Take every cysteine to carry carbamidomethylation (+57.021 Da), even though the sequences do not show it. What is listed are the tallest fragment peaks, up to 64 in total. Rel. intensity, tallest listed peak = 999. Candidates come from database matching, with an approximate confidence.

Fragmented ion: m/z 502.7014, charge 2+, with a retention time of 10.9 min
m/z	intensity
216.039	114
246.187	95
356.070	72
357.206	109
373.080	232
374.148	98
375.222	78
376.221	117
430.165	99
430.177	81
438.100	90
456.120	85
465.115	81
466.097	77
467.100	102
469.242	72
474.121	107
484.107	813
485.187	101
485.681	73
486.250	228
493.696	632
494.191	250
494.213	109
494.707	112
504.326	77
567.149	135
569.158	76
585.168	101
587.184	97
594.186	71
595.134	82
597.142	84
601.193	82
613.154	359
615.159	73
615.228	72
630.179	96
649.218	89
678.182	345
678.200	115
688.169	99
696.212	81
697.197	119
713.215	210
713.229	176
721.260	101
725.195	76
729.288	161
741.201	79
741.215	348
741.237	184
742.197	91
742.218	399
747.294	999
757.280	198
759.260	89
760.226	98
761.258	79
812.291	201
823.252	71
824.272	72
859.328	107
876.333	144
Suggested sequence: QEY[Phospho]EEVK (80%)
Precursor neutral mass: 1003.388 Da
Identified fragments: {"imm(Y(ph))": 216.039, "internal EY[Phospho]": 373.080, "y5^2": 374.148, "y3": 375.222, "b3-NH3": 484.107, "y4-H2O": 486.250, "precursor-H2O^2": 493.696, "precursor-NH3^2": 494.191, "b4-NH3": 613.154, "b4": 630.179, "y5-H2O": 729.288, "b5-H2O": 741.215, "b5-NH3": 742.197, "y5": 747.294, "y6": 876.333}

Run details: The sample originates from Homo sapiens. Recorded for this sample: strain: HEK293T; material: cell lysate; extract: TiO2 phosphopeptide enrichment. Cleaved with trypsin.